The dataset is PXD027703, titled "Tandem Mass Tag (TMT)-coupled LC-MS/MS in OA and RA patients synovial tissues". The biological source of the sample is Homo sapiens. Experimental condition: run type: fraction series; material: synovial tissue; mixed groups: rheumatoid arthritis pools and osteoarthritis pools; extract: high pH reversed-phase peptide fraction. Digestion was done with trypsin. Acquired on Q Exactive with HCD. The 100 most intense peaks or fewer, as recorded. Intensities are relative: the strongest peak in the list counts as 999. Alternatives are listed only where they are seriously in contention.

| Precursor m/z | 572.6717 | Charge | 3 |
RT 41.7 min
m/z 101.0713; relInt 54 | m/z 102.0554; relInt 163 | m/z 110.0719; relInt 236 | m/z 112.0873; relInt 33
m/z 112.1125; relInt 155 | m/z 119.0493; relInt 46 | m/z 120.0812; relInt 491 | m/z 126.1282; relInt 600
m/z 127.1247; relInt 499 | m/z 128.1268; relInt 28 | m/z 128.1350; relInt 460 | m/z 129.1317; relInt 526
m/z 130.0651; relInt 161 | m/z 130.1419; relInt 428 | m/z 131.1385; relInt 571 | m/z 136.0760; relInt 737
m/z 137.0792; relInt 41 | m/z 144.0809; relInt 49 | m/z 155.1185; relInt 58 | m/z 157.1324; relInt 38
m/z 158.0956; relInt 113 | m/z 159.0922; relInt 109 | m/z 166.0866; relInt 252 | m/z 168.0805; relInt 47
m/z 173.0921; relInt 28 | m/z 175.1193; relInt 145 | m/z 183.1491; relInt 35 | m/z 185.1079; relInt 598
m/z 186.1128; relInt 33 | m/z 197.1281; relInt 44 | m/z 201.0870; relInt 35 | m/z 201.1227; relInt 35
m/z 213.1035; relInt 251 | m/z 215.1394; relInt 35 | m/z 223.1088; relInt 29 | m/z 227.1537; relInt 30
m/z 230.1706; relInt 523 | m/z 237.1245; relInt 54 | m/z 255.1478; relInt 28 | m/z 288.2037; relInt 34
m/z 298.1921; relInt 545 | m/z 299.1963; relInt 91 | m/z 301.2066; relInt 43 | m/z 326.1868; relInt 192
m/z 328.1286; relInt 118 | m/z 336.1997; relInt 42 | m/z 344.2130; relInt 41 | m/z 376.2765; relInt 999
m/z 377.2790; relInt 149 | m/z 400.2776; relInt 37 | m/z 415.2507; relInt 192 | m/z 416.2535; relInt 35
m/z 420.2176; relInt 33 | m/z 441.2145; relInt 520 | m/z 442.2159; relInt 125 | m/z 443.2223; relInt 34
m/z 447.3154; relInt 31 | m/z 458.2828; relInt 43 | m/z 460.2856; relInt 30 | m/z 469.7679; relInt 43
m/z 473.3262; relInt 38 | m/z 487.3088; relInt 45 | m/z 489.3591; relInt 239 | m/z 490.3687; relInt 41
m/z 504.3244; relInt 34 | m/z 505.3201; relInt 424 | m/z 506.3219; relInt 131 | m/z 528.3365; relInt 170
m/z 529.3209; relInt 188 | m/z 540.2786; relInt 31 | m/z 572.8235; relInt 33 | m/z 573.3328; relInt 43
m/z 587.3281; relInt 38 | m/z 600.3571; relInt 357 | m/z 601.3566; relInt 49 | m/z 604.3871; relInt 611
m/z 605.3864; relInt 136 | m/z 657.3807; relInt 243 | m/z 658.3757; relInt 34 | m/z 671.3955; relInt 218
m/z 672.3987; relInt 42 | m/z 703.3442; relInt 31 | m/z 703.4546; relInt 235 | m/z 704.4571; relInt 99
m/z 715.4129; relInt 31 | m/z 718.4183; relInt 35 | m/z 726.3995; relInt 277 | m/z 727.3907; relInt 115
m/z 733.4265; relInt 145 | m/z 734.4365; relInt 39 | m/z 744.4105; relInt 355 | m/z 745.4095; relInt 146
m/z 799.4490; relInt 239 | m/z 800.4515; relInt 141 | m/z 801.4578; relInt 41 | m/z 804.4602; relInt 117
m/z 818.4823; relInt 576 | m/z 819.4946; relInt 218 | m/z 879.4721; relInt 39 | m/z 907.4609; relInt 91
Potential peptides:
- [+229.1629]-AVEAAQLAEDLK[+229.1629] - 0.99
Modifications: a TMT 6/10/11-plex tag on the N-terminus and a TMT 6/10/11-plex tag on K12
Molecular formula: C70[13C]8H132N16[15N]2O24
Calculated mass: 1714.9871 Da
Precursor error: +3.6 ppm
Intensity explained: 44%
Cleavages seen: 11 of 11
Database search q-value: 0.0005
Precursor neutral mass: 1714.993 Da
Stretches of unproven order: none
Ions assigned: y1 (376.28), y2 (489.36), y3 (604.39), y4 (733.43), y5 (804.46), b1 (301.21), b2 (400.28), b3 (529.32), b4 (600.36), b5 (671.40), b6 (799.45), y4-H2O (715.41), imm(Q) (101.07), imm(E) (102.06), cleaved tag (230.17), reporter (126.13), reporter (127.12), reporter (128.13), reporter (128.14), reporter (129.13), reporter (130.14), reporter (131.14), y1 isotope (377.28), b4 isotope (601.36), y3 isotope (605.39), b5 isotope (672.40), y4 isotope (734.44), b6 isotope (800.45), b6 2nd isotope (801.46)